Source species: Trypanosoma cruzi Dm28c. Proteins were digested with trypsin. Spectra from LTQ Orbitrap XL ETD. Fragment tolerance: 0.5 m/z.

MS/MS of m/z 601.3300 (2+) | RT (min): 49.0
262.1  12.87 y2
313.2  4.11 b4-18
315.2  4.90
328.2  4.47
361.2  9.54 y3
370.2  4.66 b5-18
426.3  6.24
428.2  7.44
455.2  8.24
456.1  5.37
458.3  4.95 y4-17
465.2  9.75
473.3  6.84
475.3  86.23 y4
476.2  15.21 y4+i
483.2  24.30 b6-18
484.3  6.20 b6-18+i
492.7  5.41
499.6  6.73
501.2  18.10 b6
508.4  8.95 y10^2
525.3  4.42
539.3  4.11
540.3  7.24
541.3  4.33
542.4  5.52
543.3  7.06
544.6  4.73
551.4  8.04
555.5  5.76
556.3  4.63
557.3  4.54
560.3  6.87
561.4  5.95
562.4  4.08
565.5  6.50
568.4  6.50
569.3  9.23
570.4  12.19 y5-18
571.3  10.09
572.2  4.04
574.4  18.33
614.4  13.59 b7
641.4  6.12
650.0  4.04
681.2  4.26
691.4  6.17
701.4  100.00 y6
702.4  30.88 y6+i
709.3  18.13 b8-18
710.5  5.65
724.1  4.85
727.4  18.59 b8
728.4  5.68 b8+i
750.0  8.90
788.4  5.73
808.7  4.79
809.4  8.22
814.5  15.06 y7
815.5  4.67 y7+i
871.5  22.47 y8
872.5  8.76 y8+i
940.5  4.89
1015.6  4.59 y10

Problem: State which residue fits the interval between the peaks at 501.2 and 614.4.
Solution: The residue mass of leucine or isoleucine (L/I) is 113.1, which matches the gap of 113.2.

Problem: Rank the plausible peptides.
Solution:
1. ADGSGLLINVSR - 99%